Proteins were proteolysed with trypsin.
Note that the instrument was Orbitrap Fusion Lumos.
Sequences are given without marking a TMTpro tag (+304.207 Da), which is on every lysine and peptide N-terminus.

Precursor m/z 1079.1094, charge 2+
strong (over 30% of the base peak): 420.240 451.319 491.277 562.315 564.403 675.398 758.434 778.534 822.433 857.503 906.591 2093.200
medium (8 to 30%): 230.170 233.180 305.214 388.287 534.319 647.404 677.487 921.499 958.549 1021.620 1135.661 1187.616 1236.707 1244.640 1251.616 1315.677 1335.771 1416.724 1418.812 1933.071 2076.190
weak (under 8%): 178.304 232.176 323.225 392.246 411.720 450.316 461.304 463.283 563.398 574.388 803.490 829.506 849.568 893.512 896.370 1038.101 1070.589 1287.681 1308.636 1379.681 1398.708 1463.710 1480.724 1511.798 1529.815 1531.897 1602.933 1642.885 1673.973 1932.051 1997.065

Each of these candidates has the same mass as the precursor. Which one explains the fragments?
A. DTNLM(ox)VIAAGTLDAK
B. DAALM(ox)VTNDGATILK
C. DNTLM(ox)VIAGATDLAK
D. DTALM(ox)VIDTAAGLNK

Select B (DAALM(ox)VTNDGATILK). b and y ions matched: 2 for A, 20 for B, 2 for C and 2 for D.

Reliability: 99%
Annotated peaks: 451.32 y1 | 562.32 b3 | 675.40 b4 | 564.40 y2 | 420.24 b1 | 491.28 b2 | 906.59 y6 | 758.43 b5-CH4SO | 822.43 b5 | 778.53 y4 | 857.50 b6-CH4SO | 677.49 y3 | 1236.71 y9 | 1187.62 b9-CH4SO | 305.21 whole tag | 1135.66 y8 | 921.50 b6 | 1418.81 y11-CH4SO | 647.40 a4 | 1315.68 b11-CH4SO | 1021.62 y7 | 534.32 a3 | 1251.62 b9 | 958.55 b7-CH4SO | 1416.72 b12-CH4SO | 1335.77 y10 | 1244.64 b10-CH4SO | 849.57 y5 | 1379.68 b11 | 1531.90 y12-CH4SO | 1642.89 b14-CH4SO | 392.25 a1 | 893.51 a6 | 1480.72 b12 | 1070.59 parent-NH3 2+ | 1673.97 y14-CH4SO | 1602.93 y13-CH4SO | 1308.64 b10 | 463.28 a2 | 1529.82 b13-CH4SO | 1463.71 b12-NH3